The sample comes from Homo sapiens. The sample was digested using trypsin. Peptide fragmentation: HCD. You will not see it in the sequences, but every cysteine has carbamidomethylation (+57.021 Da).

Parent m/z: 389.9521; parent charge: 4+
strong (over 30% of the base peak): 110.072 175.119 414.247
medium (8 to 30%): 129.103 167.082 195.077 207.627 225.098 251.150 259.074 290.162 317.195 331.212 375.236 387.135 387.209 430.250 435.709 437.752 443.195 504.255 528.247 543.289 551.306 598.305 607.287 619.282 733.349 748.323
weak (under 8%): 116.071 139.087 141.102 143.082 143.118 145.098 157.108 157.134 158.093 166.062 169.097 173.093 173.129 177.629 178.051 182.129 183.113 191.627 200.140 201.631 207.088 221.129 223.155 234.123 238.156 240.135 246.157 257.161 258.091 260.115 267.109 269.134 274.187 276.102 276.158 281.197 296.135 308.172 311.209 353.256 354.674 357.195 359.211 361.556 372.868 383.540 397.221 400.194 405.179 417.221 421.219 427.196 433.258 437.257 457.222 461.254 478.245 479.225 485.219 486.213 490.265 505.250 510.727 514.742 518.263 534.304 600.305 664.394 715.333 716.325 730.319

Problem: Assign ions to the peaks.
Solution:
110.07 immonium H
141.10 b3-H2O++
157.11 y1-H2O+
158.09 y1-NH3+
175.12 y1+
182.13 b2-H2O+
183.11 b2-NH3+
200.14 b2+
257.16 y2-NH3+
274.19 y2+
281.20 b3-H2O+
296.14 int(ASH)
359.21 int(KVM)
375.24 y3+
427.20 y7-NH3++
430.25 b4+
435.71 y7++
479.23 y8++
490.27 y4+
514.74 y9++
715.33 y6-H2O+
716.33 y6-NH3+
733.35 y6+

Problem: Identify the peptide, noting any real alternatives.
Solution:
  AKVMVASHNEDTVR [0.99]

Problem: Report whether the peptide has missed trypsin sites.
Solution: The enzyme failed to cut after K2, giving a count of 1.